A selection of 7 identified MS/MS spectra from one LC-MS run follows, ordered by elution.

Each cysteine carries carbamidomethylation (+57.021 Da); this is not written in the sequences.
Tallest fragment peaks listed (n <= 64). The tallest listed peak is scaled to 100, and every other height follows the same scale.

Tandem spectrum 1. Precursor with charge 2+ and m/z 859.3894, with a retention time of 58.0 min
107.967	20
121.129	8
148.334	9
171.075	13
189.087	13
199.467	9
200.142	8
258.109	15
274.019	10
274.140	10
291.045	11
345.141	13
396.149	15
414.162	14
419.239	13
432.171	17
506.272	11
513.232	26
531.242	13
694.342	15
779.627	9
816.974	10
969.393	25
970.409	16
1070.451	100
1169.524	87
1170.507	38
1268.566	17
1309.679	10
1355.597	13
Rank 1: STSSSVVTCDTSSPFR, 0.90
Matched intensity: 59%
Peak identities: 419.239 y(3)+ +PFR, 506.272 y(4)+ +S, 694.342 y(6)+ +TS, 969.393 y(8)+ +CD, 1070.451 y(9)+ +T, 1169.524 y(10)+ +V, 189.087 b(2)+ +ST, 171.075 b(2)-H2O+, 258.109 b(3)-H2O+, 345.141 b(4)-H2O+, 432.171 b(5)-H2O+, 531.242 b(6)-H2O+, 274.140 int. SSV

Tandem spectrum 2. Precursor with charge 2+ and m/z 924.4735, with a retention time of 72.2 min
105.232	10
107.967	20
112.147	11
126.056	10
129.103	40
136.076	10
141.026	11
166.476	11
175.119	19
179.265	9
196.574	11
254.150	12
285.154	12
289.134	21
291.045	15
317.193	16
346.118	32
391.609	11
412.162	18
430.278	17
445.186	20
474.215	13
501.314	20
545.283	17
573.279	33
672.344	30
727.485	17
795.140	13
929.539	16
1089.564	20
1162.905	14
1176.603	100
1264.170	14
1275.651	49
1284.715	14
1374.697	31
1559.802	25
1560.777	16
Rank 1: KCGQVVSCSDILALAAR, 0.99
Matched intensity: 61%
Peak identities: 175.119 y(1)+ +R, 317.193 y(3)+ +AA, 430.278 y(4)+ +L, 501.314 y(5)+ +A, 727.485 y(7)+ +IL, 929.539 y(9)+ +SD, 1089.564 y(10)+ +C, 545.283 y(10)++, 1176.603 y(11)+ +S, 1275.651 y(12)+ +V, 1559.802 y(15)+ +GQV, 289.134 b(2)+ +KC, 474.215 b(4)+ +GQ, 573.279 b(5)+ +V, 672.344 b(6)+ +V, 285.154 int. GQV, 346.118 int. CGQ, 445.186 int. CGQV

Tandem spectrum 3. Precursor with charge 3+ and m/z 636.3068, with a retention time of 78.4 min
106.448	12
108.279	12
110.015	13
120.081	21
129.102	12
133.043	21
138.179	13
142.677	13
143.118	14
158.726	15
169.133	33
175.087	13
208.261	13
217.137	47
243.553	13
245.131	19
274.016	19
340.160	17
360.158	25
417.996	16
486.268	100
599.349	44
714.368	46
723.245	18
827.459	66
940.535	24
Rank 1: IMDVSM[Oxidation]NCILDLPNQK, 0.90
Matched intensity: 64%
Peak identities: 486.268 y(4)+, 599.349 y(5)+ +L, 714.368 y(6)+ +D, 827.459 y(7)+ +L, 940.535 y(8)+ +I, 245.131 b(2)+ +IM, 360.158 b(3)+ +D, 129.102 y(1)-H2O+, 217.137 a(2)+, 340.160 int. PNQ, 133.043 imm. C(cam)

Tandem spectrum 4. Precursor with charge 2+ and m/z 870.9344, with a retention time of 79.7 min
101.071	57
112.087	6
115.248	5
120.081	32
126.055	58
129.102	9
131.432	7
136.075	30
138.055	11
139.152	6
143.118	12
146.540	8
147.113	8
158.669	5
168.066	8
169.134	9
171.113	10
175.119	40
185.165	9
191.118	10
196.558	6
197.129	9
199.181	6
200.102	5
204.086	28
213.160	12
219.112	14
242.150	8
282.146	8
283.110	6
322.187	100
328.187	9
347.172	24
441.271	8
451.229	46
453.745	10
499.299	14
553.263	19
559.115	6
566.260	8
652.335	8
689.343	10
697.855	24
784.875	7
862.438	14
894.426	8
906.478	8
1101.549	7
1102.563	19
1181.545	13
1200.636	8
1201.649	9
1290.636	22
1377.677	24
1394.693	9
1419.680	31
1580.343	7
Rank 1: FAQPVYEAIRDEFR, 0.99
Matched intensity: 61%
Protein's organism: Arabidopsis thaliana
Peak identities: 175.119 y(1)+ +R, 322.187 y(2)+ +F, 451.229 y(3)+ +E, 566.260 y(4)+ +D, 906.478 y(7)+ +AIR, 453.745 y(7)++, 1394.693 y(11)+, 697.855 y(11)++, 219.112 b(2)+ +FA, 347.172 b(3)+ +Q, 1290.636 b(11)+, 1419.680 b(12)+ +E, 1181.545 y(9)-NH3+, 1377.677 y(11)-NH3+, 689.343 b(6)-NH3+, 191.118 a(2)+, 862.438 precursor-NH3++, 169.134 int. PV-CO, 197.129 int. PV, 200.102 int. AQ, 101.071 imm. Q, 112.087 imm. R-NH3, 120.081 imm. F, 136.075 imm. Y

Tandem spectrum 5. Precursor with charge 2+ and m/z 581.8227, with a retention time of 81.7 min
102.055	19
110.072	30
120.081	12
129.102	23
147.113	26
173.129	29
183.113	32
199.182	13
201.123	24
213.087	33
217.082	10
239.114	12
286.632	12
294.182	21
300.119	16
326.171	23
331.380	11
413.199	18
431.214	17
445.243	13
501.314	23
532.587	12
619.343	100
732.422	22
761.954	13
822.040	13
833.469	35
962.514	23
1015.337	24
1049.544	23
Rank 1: LSETIPDIFK, 0.99
Matched intensity: 72%
Peak identities: 147.113 y(1)+ +K, 294.182 y(2)+ +F, 619.343 y(5)+ +PDI, 732.422 y(6)+ +I, 833.469 y(7)+ +T, 962.514 y(8)+ +E, 1049.544 y(9)+ +S, 201.123 b(2)+ +LS, 431.214 b(4)+ +ET, 129.102 y(1)-H2O+, 183.113 b(2)-H2O+, 413.199 b(4)-H2O+, 173.129 a(2)+, 213.087 int. PD, 217.082 int. SE, 326.171 int. IPD, 102.055 imm. E, 120.081 imm. F

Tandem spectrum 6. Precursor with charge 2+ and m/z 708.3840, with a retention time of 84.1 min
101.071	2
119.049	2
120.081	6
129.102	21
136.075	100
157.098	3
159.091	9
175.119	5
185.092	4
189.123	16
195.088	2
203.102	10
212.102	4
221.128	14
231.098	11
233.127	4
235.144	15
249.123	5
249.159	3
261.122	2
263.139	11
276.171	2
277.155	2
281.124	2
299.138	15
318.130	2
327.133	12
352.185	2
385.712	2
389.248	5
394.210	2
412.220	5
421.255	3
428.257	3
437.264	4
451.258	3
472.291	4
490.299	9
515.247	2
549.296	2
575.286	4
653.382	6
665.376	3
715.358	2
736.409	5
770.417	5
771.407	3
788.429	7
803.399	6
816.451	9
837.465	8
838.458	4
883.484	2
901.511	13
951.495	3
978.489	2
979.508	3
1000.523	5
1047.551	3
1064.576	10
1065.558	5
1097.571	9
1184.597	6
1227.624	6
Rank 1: TFKLPNSIYYVA, 0.99
Matched intensity: 61%
Peak identities: 189.123 y(2)+ +VA, 352.185 y(3)+ +Y, 515.247 y(4)+ +Y, 715.358 y(6)+ +SI, 249.123 b(2)+ +TF, 490.299 b(4)+ +KL, 788.429 b(7)+ +PNS, 901.511 b(8)+ +I, 451.258 b(8)++, 1064.576 b(9)+ +Y, 1227.624 b(10)+ +Y, 472.291 b(4)-H2O+, 770.417 b(7)-H2O+, 771.407 b(7)-NH3+, 385.712 b(7)-H2O++, 883.484 b(8)-H2O+, 1047.551 b(9)-NH3+, 221.128 a(2)+, 212.102 int. PN, 235.144 int. YV-CO, 249.159 int. IY-CO, 263.139 int. YV, 276.171 int. FK, 277.155 int. IY, 299.138 int. YY-CO, 327.133 int. YY, 412.220 int. LPNS, 120.081 imm. F, 136.075 imm. Y

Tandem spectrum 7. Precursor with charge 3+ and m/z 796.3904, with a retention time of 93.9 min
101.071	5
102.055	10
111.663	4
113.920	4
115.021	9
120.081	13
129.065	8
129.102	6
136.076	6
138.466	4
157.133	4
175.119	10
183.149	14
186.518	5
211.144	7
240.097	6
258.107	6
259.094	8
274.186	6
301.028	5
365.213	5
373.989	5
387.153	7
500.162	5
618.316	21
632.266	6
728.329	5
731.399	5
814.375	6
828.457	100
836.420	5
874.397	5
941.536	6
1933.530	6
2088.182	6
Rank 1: NAM[Oxidation]EGLLESVEEQIPIGSAEVR, 0.90
Matched intensity: 64%
Peak identities: 175.119 y(1)+ +R, 274.186 y(2)+ +V, 618.316 y(6)+, 731.399 y(7)+ +I, 828.457 y(8)+ +P, 941.536 y(9)+ +I, 632.266 b(6)+, 874.397 b(8)+ +LE, 728.329 b(7)-NH3+, 183.149 int. IP-CO, 211.144 int. IP, 240.097 int. EQ-H2O, 258.107 int. EQ, 101.071 imm. Q, 102.055 imm. E

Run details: The study's record names Physcomitrium patens and Arabidopsis thaliana. Proteins were cut into peptides with trypsin. The instrument in this experiment was Q Exactive.